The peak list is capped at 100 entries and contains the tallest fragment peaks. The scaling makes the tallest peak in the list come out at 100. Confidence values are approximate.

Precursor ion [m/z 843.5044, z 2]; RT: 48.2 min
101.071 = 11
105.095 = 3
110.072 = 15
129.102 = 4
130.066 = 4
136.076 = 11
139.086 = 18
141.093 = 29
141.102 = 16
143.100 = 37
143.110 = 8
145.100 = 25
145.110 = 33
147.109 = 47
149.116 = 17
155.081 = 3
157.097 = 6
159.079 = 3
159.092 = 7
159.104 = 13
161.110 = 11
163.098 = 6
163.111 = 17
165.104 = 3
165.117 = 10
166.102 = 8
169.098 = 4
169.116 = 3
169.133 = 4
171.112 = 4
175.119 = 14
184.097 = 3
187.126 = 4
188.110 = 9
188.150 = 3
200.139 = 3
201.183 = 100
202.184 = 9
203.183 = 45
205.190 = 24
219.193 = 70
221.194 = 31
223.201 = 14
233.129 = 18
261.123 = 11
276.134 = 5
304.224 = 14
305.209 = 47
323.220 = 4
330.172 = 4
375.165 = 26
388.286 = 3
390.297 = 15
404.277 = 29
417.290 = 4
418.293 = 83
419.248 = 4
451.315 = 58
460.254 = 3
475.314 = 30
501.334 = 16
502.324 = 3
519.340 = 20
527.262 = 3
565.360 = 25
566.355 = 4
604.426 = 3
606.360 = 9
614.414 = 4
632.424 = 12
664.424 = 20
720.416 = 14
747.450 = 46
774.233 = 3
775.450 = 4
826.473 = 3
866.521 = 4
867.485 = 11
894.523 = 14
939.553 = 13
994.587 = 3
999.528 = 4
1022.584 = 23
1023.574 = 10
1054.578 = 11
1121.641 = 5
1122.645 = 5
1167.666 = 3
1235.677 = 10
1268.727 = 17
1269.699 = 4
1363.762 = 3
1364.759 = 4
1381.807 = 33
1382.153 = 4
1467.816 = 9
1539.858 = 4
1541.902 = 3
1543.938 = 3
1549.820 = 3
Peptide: [iTRAQ8plex]-LTLDFQVNK[iTRAQ8plex] (secure)
Modifications: an iTRAQ 8-plex tag on the N-terminus and an iTRAQ 8-plex tag on K9 | Calculated mass: 1684.9973 Da | Mass error: -1.8 ppm | Intensity explained: 32% | Order not fixed by the main ion series: none
Peak labels: {"y1 +K[iTRAQ8plex]": 451.315, "y2 +N": 565.360, "y3 +V": 664.424, "y5 +FQ": 939.553, "y6 +D": 1054.578, "y7 +L": 1167.666, "y8 +T": 1268.727, "b1 +[iTRAQ8plex]-L": 418.293, "b2 +T": 519.340, "b3 +L": 632.424, "b4 +D": 747.450, "b5 +F": 894.523, "b6 +Q": 1022.584, "b7 +V": 1121.641, "b8 +N": 1235.677, "y4-NH3": 775.450, "b2-H2O": 501.334, "b3-H2O": 614.414, "a1": 390.297, "a3": 604.426, "a5": 866.521, "a6": 994.587, "Q immonium": 101.071, "tag ion": 305.209, "b7 isotope": 1122.645}

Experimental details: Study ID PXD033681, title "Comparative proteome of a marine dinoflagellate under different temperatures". Species of origin: Prorocentrum donghaiense. The study asks how temperature changes the proteome of the marine dinoflagellate Prorocentrum donghaiense. Cultures were acclimated semi-continuously at 19, 22, 25 and 28 °C, and two biological replicates per temperature were combined in one iTRAQ 8-plex set that was fractionated before LC-MS/MS. Sample details: material: cells; medium: K medium in filtered seawater (30 psu); itraq mix: 19, 22, 25 and 28 °C, two biological replicates each. Proteolytic enzyme: trypsin. Recorded with HCD fragmentation (instrument: Q Exactive).